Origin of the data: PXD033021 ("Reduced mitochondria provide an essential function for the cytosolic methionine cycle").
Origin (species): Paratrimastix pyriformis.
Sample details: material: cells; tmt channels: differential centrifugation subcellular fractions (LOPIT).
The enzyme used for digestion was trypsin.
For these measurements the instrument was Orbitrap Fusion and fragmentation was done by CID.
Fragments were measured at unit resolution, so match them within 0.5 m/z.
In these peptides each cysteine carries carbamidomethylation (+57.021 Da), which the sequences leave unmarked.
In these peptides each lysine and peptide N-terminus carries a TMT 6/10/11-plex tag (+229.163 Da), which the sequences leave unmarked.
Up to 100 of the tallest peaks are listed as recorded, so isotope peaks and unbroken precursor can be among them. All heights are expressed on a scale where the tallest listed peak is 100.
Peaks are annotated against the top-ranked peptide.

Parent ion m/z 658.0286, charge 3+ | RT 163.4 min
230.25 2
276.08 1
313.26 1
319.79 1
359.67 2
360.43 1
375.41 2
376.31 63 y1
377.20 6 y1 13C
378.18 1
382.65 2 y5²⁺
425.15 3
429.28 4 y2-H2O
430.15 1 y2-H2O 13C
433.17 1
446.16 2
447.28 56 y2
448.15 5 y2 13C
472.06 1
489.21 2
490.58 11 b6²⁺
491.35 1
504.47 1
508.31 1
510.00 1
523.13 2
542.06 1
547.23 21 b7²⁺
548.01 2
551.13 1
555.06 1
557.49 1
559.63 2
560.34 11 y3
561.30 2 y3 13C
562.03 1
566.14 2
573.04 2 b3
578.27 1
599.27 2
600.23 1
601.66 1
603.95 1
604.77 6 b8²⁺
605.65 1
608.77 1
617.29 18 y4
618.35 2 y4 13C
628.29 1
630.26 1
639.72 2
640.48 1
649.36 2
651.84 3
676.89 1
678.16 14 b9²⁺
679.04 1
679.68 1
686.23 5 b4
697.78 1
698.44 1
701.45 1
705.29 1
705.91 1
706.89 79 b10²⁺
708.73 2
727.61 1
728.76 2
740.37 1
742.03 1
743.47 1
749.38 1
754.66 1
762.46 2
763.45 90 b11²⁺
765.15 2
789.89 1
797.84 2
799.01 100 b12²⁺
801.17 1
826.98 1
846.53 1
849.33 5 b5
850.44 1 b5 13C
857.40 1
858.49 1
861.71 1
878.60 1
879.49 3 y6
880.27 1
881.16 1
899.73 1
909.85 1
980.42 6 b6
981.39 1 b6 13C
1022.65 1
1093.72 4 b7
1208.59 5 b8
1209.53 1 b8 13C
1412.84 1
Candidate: DPMIYMIDFGLAK (firm, 99%)
Calculated monoisotopic mass: 1971.0615 Da; Intensity explained: 86%; Bonds covered: 10 of 12; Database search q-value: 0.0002; Taxon: Paratrimastix pyriformis; Observed mass: 1971.064 Da; Order not fixed by the main ion series: D1-M3